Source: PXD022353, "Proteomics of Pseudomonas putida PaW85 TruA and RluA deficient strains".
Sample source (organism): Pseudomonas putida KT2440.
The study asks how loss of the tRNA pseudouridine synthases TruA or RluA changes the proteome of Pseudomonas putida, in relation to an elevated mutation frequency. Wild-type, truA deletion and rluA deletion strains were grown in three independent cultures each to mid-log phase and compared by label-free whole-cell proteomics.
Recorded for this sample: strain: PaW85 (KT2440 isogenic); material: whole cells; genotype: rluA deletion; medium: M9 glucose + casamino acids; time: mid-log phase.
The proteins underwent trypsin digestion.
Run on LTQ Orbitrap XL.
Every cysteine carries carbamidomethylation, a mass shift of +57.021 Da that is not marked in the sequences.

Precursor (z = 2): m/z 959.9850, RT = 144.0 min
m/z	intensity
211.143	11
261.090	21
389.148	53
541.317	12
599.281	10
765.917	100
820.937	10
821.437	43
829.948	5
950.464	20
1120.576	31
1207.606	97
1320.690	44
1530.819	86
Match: MEQPIISGIAFNRDEAK (0.90)
Modifications: none; Elemental formula: C83H135N23O27S; Calculated monoisotopic mass: 1917.9618 Da; Error: -3.3 ppm; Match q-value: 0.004; Species: Pseudomonas putida; Observed mass: 1917.955 Da; Termini: one end was not made by the enzyme; Residues whose order the peaks leave open: M1-E2, P4-I5, G8-I9, A10-K17
Labelled peaks: int(PI) at 211.143; b2 at 261.090; b3 at 389.148; b5 at 599.281; y14++ at 765.917; y15-H2O++ at 820.937; y15-NH3++ at 821.437; y15++ at 829.948; y8 at 950.464; y10 at 1120.576; y11 at 1207.606; y12 at 1320.690; y14 at 1530.819